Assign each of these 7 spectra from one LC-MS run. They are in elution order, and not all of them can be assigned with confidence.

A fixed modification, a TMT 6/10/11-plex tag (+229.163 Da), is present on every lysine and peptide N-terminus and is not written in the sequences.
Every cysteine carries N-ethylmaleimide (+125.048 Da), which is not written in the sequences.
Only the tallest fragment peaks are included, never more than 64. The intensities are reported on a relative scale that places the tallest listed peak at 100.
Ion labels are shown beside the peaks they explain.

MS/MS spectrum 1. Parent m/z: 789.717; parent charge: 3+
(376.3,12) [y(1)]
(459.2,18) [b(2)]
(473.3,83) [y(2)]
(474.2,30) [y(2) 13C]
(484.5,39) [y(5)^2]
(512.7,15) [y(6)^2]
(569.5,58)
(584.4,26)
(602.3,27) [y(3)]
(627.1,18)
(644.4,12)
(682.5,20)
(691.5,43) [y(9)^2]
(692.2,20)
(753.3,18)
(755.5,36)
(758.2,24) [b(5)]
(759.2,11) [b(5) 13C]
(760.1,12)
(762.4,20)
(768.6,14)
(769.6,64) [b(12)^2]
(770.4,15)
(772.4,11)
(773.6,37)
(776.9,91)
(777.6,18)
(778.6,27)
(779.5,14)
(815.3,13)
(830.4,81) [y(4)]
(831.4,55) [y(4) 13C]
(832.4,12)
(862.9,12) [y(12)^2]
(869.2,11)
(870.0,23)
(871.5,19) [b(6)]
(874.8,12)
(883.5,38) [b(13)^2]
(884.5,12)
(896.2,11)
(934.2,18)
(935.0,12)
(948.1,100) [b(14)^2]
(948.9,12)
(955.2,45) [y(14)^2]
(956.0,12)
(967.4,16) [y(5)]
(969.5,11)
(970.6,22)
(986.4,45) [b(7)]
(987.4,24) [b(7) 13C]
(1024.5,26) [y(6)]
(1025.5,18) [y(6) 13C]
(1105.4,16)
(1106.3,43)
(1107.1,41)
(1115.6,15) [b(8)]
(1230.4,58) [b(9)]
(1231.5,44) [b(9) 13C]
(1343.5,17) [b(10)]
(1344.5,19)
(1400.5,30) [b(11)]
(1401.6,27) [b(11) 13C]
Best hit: NN[Deamidated]GQNLDEDLGHCEPK [fair, 80%]; else N[Deamidated]NGQNLDEDLGHCEPK [speculative, 15%]
Protein's organism: Mus musculus
Precursor neutral mass: 2366.129 Da

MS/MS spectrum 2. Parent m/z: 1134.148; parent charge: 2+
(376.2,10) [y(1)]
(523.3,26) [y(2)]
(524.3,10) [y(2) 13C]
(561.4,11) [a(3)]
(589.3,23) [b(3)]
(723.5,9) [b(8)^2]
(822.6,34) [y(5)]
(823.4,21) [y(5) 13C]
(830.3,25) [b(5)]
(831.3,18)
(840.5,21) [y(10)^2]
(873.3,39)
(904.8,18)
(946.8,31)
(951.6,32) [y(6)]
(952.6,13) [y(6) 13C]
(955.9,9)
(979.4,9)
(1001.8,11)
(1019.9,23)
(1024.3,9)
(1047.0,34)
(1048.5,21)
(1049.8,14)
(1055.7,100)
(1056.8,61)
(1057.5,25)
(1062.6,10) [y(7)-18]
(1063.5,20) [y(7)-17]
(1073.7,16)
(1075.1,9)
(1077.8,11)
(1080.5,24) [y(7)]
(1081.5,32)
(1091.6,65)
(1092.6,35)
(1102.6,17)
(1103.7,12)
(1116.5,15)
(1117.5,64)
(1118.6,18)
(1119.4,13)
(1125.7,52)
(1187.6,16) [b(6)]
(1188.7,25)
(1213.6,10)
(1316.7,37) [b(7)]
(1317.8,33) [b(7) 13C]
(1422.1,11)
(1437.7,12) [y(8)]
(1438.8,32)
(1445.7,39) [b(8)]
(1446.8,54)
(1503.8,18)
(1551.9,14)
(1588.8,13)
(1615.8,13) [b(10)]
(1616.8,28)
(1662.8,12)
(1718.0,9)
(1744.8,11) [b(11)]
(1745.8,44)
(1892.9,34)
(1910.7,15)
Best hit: SE[Methyl]EQLKEEGIEFK [tentative, 55%]; else SEE[Methyl]QLKEEGIEFK [speculative, 30%]
Protein's organism: Mus musculus
Precursor neutral mass: 2266.281 Da

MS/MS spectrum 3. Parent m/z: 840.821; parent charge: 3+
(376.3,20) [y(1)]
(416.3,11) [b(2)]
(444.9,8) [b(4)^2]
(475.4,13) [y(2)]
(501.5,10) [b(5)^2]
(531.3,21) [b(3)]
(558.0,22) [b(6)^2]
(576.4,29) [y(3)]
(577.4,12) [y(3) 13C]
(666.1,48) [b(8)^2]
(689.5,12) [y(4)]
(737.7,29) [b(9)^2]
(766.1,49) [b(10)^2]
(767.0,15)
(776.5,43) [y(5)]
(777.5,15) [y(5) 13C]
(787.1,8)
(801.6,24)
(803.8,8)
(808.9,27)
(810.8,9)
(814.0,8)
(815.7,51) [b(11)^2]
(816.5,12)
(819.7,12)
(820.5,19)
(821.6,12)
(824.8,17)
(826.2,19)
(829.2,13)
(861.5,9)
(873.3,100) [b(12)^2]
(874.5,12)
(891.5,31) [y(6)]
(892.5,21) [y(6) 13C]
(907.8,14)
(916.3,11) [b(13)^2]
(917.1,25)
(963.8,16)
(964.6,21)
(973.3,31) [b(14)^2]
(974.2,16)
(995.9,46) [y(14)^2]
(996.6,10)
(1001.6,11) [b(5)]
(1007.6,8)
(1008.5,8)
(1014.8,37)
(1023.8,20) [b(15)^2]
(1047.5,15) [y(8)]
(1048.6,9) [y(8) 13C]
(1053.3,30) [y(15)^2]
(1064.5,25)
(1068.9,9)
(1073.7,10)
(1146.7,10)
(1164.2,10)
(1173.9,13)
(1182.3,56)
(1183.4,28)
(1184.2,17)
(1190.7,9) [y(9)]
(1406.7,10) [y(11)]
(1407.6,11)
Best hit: ADDKLISEE[Methyl]GVDSLTVK [good, 85%]; else ADDKLISE[Methyl]EGVDSLTVK [speculative, 5%]
Chemical formula: C102[13C]12H193N22[15N]3O37
Calculated monoisotopic mass: 2519.4303 Da
Protein's organism: Mus musculus
Precursor neutral mass: 2519.441 Da
Stretches of unproven order: A1-D2, S7-E8

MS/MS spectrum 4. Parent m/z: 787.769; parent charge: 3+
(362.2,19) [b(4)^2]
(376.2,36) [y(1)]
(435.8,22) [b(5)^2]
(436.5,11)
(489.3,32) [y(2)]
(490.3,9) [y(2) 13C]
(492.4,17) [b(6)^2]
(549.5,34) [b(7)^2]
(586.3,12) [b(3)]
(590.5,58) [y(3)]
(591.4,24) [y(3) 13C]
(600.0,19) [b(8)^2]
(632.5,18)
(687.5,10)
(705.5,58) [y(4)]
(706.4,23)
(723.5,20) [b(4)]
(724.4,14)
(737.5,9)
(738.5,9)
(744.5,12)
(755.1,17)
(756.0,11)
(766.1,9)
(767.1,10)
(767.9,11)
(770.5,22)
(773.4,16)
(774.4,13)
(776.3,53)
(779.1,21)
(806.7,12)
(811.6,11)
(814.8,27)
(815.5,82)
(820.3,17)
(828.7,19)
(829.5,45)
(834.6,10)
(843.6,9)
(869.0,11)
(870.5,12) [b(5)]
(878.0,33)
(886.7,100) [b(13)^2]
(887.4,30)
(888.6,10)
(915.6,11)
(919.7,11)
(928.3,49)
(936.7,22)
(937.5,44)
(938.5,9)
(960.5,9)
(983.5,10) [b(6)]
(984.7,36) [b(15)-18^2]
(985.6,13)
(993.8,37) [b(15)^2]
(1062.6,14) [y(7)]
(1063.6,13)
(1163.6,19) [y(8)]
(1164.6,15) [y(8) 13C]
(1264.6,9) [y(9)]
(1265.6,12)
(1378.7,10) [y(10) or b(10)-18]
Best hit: LNEHFLNTTD[Dehydrated]FLDTIK [fair, 65%]; else LNEHFLNTT[Dehydrated]DFLDTIK [speculative, 15%]; else another sequence or form [speculative, 20%]
Protein's organism: Mus musculus
Precursor neutral mass: 2360.285 Da

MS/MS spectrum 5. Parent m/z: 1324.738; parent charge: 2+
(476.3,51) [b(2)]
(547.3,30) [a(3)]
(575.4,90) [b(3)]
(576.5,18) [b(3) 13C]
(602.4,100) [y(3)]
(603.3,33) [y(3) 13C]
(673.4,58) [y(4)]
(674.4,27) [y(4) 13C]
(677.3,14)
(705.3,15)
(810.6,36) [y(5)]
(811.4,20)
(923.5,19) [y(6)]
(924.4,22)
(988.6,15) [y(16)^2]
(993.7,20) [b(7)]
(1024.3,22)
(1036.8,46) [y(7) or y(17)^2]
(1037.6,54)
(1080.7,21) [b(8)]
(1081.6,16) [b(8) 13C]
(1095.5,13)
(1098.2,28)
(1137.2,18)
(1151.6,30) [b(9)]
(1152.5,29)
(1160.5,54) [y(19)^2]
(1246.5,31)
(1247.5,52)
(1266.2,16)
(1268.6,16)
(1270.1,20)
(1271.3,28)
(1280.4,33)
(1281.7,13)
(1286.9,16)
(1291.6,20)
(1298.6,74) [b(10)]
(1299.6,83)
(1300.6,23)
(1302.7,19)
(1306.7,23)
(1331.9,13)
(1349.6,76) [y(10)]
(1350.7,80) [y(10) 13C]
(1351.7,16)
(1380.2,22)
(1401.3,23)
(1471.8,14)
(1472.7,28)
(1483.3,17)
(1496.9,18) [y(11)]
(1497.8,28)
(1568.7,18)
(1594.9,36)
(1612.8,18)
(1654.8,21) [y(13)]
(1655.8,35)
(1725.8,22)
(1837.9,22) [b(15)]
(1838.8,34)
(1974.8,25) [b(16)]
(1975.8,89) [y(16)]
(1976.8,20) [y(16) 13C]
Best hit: VFVPTGYSAFPSEILHAPEK via the M+1 peak [firm, 99%]
Chemical formula: C120[13C]8H193N25[15N]2O33
Calculated monoisotopic mass: 2646.4463 Da
Protein's organism: Mus musculus
Precursor neutral mass: 2647.461 Da (M+1 peak)
Stretches of unproven order: T5-Y7, P11-I14, P18-K20

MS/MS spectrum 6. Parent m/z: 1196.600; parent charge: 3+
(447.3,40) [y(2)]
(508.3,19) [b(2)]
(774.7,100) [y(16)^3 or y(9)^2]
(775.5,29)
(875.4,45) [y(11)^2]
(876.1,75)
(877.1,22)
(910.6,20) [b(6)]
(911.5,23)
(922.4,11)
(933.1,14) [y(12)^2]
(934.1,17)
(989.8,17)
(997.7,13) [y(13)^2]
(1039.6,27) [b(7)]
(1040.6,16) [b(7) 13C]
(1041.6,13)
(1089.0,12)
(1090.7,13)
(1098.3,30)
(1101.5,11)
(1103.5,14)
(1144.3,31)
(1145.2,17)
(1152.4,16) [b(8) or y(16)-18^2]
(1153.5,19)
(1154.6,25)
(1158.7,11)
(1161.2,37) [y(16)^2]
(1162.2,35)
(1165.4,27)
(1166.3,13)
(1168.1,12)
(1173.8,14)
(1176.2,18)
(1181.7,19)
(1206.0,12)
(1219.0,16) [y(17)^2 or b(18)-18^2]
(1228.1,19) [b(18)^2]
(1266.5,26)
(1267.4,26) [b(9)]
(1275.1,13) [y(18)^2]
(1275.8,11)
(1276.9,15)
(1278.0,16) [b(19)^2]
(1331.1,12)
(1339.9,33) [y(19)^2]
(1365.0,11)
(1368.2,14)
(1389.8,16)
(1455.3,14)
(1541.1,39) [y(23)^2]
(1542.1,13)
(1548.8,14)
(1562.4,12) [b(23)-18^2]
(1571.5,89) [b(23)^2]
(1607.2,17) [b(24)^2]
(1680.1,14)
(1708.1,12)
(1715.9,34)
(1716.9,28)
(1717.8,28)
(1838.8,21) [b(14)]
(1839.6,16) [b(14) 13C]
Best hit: YDATMVEIN[Deamidated]PMVEDSDGKVLCMDAK [good, 90%]
Chemical formula: C146[13C]12H254N31[15N]3O51S4
Calculated monoisotopic mass: 3586.7524 Da
Protein's organism: Mus musculus
Precursor neutral mass: 3586.778 Da
Stretches of unproven order: Y1-D2, A3-V6, I8-N9, P10-V12, S15-K18, L20-D23

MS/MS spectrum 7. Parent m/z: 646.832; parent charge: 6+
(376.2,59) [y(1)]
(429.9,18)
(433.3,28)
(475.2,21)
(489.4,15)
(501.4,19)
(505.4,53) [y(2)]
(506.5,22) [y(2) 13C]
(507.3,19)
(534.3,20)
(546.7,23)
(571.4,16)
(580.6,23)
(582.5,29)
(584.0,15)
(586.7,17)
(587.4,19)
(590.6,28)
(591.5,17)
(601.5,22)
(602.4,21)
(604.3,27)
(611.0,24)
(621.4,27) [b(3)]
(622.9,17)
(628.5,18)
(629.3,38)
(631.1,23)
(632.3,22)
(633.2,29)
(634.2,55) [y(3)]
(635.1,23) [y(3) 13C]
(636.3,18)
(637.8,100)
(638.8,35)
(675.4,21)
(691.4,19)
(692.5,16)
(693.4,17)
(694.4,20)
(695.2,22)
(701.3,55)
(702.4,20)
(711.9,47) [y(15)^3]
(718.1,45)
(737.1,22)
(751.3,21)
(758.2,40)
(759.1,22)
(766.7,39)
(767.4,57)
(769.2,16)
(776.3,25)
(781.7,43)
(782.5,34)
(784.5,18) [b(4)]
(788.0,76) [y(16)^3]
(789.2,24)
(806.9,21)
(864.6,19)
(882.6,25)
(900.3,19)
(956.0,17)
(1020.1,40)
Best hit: DIYYNNMEEICGGEKPYLSPDILEEK via the M+1 peak [good, 90%]
Chemical formula: C165[13C]12H271N34[15N]3O55S2
Calculated monoisotopic mass: 3873.9301 Da
Protein's organism: Mus musculus
Precursor neutral mass: 3874.948 Da (M+1 peak)
Stretches of unproven order: D1-Y3, N5-I10, G12-L23

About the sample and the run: Source organism: Mus musculus. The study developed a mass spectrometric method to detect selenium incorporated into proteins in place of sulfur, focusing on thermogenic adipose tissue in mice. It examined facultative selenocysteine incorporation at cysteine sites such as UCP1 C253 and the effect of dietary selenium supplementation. The digesting enzyme was trypsin. Instrument used: LTQ Orbitrap Velos. Fragmentation used: CID. Fragment masses are of low resolution, good to about 0.5 m/z.